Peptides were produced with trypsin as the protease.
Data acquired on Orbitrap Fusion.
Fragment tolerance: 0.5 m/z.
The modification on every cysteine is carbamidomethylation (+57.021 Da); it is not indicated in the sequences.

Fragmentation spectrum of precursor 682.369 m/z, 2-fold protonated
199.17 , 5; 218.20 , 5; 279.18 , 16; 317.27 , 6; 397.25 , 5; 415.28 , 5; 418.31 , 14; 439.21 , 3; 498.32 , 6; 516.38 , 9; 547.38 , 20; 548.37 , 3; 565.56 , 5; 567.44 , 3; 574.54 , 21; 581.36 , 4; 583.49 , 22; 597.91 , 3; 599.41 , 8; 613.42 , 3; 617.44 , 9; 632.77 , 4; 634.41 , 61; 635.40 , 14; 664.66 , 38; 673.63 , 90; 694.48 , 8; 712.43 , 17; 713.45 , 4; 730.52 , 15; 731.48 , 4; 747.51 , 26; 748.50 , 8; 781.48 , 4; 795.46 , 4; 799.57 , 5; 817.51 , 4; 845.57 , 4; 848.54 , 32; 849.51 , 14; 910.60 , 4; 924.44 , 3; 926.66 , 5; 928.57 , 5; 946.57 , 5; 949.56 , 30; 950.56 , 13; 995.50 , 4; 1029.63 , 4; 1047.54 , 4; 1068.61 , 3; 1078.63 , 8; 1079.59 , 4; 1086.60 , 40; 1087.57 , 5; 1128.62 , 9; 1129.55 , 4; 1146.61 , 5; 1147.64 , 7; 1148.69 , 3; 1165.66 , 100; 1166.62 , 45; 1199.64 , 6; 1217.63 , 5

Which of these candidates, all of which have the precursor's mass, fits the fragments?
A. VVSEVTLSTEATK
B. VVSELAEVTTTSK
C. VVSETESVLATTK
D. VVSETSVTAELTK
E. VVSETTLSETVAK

It's E: VVSETTLSETVAK. Looking at matched b and y ions, we get 8 for A, 12 for B, 10 for C, 10 for D and 22 for E.

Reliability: 99%
Ions assigned: 218.20 (y2); 317.27 (y3); 418.31 (y4); 547.38 (y5); 634.41 (y6); 747.51 (y7); 848.54 (y8); 949.56 (y9); 1078.63 (y10); 1165.66 (y11); 583.49 (y11^2); 199.17 (b2); 415.28 (b4); 516.38 (b5); 617.44 (b6); 730.52 (b7); 817.51 (b8); 946.57 (b9); 1047.54 (b10); 1146.61 (b11); 1217.63 (b12); 1147.64 (y11-H2O); 574.54 (y11-H2O^2); 397.25 (b4-H2O); 498.32 (b5-H2O); 599.41 (b6-H2O); 712.43 (b7-H2O); 799.57 (b8-H2O); 928.57 (b9-H2O); 1029.63 (b10-H2O); 1128.62 (b11-H2O); 1199.64 (b12-H2O); 673.63 (prec-H2O^2); 548.37 (y5 M+1); 635.40 (y6 M+1); 713.45 (b7-H2O M+1); 731.48 (b7 M+1); 748.50 (y7 M+1); 849.51 (y8 M+1); 950.56 (y9 M+1); 1079.59 (y10 M+1); 1129.55 (b11-H2O M+1); 1166.62 (y11 M+1)